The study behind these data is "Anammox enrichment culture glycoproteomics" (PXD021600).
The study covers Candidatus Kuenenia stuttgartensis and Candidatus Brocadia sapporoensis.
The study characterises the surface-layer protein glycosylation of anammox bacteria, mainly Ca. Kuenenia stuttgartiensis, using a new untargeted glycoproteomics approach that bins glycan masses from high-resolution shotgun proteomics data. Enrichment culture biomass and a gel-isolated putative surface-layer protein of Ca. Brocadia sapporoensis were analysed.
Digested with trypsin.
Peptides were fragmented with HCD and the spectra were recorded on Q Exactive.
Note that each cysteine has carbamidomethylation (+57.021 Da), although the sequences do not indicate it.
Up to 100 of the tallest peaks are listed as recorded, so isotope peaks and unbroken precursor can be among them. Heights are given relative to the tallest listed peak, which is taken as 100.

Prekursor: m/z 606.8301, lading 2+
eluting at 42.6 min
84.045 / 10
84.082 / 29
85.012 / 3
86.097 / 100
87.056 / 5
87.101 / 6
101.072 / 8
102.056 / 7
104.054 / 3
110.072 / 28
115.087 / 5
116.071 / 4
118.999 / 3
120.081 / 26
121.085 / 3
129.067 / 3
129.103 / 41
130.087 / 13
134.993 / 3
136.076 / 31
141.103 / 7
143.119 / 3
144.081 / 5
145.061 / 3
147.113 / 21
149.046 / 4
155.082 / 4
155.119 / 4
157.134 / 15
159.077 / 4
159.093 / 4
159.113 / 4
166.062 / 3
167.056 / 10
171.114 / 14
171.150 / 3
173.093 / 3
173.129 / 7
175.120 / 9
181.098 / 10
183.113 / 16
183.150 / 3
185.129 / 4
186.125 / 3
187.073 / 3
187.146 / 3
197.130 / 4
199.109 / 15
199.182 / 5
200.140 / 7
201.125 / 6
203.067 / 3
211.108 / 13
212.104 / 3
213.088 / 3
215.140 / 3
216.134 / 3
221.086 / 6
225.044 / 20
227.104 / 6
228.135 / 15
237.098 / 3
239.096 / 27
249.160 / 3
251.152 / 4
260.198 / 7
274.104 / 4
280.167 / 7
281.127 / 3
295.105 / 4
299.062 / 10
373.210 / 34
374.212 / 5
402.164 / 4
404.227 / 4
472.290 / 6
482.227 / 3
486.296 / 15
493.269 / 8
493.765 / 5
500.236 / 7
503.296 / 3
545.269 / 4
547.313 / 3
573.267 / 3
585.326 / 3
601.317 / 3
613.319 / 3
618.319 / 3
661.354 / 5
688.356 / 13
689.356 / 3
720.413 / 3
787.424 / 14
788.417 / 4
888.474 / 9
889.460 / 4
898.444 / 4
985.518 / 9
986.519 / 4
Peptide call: LNPTVSDLPEK - 0.99
Calculated mass: 1211.6398 Da
Error: +4.8 ppm
Backbone bonds with an ion: 8 of 10
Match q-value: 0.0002
Protein's organism: Kuenenia stuttgartiensis
Observed mass: 1211.646 Da
Assigned peaks: [(84.045, "immonium E-H2O"), (84.082, "immonium K-NH3"), (86.097, "immonium L/I"), (87.056, "immonium N"), (87.101, "immonium L/I iso1"), (102.056, "immonium E"), (129.103, "y1-H2O"), (130.087, "y1-NH3"), (147.113, "y1"), (200.140, "a2"), (211.108, "b2-NH3"), (228.135, "b2"), (373.210, "y3"), (374.212, "y3 iso1"), (486.296, "y4"), (493.269, "y9++"), (500.236, "internal PTVSD"), (601.317, "y5"), (613.319, "internal PTVSDL"), (688.356, "y6"), (689.356, "y6 iso1"), (787.424, "y7"), (888.474, "y8"), (985.518, "y9"), (986.519, "y9 iso1")]